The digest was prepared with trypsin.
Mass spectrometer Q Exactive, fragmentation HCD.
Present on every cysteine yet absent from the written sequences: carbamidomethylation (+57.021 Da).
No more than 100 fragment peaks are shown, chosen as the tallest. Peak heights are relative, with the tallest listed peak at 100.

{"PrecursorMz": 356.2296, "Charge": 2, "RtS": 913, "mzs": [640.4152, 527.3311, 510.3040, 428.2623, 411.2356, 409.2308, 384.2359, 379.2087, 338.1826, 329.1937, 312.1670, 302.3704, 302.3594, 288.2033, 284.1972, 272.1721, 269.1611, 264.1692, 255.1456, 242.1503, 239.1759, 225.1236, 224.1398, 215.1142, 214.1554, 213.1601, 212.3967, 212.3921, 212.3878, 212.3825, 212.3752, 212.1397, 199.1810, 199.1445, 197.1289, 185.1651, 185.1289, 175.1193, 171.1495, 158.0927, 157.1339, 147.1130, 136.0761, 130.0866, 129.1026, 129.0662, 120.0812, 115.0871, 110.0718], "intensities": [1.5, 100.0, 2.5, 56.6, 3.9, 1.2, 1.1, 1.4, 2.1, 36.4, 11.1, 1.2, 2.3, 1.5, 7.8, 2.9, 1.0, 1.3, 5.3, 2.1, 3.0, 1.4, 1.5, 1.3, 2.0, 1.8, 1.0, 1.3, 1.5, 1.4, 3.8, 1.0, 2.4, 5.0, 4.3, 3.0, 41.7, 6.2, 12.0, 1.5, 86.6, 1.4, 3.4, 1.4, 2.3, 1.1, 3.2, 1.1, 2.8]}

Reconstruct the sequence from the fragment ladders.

Since the precursor at m/z 356.2296 has charge 2+, its neutral mass is 710.445 Da.

For the y series, read from the C-terminus and start from water plus a proton (19.018):
y1 175.1193: +156.1015 = R
y2 272.1721: +97.0528 = P
y3 329.1937: +57.0216 = G
y4 428.2623: +99.0686 = V
y5 527.3311: +99.0688 = V
y6 640.4152: +113.0841 = L/I
Gap between the last y ion and the whole peptide (MH+): 71.04 = A

The b series goes from the N-terminus, and its starting value is a proton (1.007):
b2 185.1289: +184.1216 = tentatively A + L/I, order unknown
b3 284.1972: +99.0683 = V

Assigned peptide AIVVGPR, theoretical mass 710.444 Da. Telling L from I takes more than these masses.

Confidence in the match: 99%
Ion assignments:
y5: 527.3311
a2: 157.1339
y4: 428.2623
b2: 185.1289
y3: 329.1937
internal VV-CO: 171.1495
y3-NH3: 312.1670
b3: 284.1972
y1: 175.1193
y2-NH3: 255.1456
internal VV: 199.1445
y4-NH3: 411.2356
internal IV-CO: 185.1651
y2: 272.1721
y5-NH3: 510.3040
internal IV: 213.1601
y6: 640.4152
y1-NH3: 158.0927
y5++: 264.1692